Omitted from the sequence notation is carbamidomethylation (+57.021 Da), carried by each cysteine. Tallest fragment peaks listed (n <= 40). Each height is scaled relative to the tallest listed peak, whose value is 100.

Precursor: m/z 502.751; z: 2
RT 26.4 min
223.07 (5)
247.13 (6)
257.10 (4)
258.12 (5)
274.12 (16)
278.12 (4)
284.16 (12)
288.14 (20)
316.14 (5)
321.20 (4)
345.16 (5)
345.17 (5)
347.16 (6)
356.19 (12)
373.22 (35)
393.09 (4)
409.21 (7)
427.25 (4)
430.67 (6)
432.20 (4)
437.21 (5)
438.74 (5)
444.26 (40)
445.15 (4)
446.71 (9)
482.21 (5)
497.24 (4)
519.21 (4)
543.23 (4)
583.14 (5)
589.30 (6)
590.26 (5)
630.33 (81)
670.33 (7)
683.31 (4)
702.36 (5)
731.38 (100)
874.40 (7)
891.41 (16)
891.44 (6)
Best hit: LCTWAPTR - secure
Modified residues: only the fixed ones
Share of listed intensity explained: 63%
Backbone bonds with an ion: 5 of 7
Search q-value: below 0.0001
Protein match: propionyl-CoA carboxylase (CCNA_02261, A0A0H3CA85)
Residues: 398-405
Stretches of unproven order: P6-R8
Interpreted peaks: y(3) at 373.22, y(4) at 444.26, y(5) at 630.33, y(6) at 731.38, y(7) at 891.41, b(2) at 274.12, y(3)-NH3 at 356.19, b(4)-H2O at 543.23, int. WA at 258.12

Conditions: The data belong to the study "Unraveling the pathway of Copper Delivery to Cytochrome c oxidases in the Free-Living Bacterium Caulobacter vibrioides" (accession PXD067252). The sample was obtained from Caulobacter vibrioides NA1000. Proteins were subjected to digestion with trypsin. What were the spectra measured on? timsTOF Pro.